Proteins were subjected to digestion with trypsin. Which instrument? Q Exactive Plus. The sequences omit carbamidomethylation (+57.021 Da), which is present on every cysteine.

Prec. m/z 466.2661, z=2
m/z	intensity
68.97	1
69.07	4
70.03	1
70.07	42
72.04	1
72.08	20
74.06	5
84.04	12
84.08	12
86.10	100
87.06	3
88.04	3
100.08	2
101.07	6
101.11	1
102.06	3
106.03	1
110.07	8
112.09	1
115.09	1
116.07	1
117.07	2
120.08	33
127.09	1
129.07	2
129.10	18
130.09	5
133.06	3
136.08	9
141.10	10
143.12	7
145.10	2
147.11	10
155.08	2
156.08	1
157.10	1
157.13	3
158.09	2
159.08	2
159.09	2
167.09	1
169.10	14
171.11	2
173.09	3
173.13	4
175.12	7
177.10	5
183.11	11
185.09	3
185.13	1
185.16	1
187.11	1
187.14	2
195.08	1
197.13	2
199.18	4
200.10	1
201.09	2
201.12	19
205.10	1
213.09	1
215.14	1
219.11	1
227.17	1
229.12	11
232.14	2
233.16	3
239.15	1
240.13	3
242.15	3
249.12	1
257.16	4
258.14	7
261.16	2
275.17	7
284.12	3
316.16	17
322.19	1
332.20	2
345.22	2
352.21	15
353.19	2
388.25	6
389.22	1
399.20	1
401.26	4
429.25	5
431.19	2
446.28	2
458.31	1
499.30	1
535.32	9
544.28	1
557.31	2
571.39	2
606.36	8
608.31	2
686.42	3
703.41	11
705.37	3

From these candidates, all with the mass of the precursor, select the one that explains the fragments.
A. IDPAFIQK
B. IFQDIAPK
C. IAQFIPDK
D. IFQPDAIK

Option: A; peptide: IDPAFIQK. Per candidate, the matched b and y ions number 9 for A, 3 for B, 2 for C and 3 for D.

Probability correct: 99%
Interpreted peaks: 86.10: imm. L/I, 70.07: imm. P, 120.08: imm. F, 201.12: a2, 129.10: y1-18, 316.16: PAF internal, 352.21: y6^2, 169.10: PA internal, 84.04: imm. Q-17, 84.08: imm. K-17, 703.41: y6, 229.12: b2, 147.11: y1, 141.10: PA-28 internal, 535.32: y4, 606.36: y5, 275.17: y2, 258.14: y2-17, 101.07: imm. Q, 388.25: y3, 130.09: y1-17, 429.25: PAFI internal, 257.16: y2-18, 242.15: IQ internal, 233.16: FI-28 internal, 88.04: imm. D, 284.12: DPA internal, 185.09: DP-28 internal, 431.19: DPAF internal, 557.31: PAFIQ internal, 261.16: FI internal, 332.20: AFI internal, 389.22: FIQ internal, 219.11: AF internal, 213.09: DP internal, 101.11: imm. K, 544.28: b5